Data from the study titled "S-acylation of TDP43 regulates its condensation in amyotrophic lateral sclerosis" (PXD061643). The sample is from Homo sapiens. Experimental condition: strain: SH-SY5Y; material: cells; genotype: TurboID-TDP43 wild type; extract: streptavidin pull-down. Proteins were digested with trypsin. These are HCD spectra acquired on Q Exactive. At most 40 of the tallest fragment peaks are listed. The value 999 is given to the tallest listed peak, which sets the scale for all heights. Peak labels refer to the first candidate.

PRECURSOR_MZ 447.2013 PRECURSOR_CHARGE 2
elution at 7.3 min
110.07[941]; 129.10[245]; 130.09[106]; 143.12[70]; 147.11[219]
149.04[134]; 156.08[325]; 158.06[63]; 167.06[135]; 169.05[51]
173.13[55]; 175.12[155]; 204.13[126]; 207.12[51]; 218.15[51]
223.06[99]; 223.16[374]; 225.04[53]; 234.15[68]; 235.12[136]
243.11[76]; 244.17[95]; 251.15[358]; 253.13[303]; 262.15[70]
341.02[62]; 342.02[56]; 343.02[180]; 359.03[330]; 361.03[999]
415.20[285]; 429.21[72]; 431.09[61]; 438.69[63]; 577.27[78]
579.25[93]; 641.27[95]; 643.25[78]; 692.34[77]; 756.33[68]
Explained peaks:
156.08 y1
253.13 y2
643.25 y5
756.33 y6
251.15 b2
641.27 b5
235.12 y2-H2O
579.25 y5-CH4SO
692.34 y6-CH4SO
577.27 b5-CH4SO
223.16 a2
415.20 p-CH4SO++
438.69 p-NH3++
110.07 immonium H
What it could be:
1. HLEM[Oxidation]NPH - 98%
Formula: C37H56N12O12S
Calculated mass: 892.3861 Da
Error: +2.1 ppm
Intensity explained: 47%
Backbone bonds with an ion: 4 of 6
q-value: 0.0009
Source protein: ATP-dependent RNA helicase A (DHX9, Q08211)
Position in protein: 669-675
Peptide ends: one end was not made by the enzyme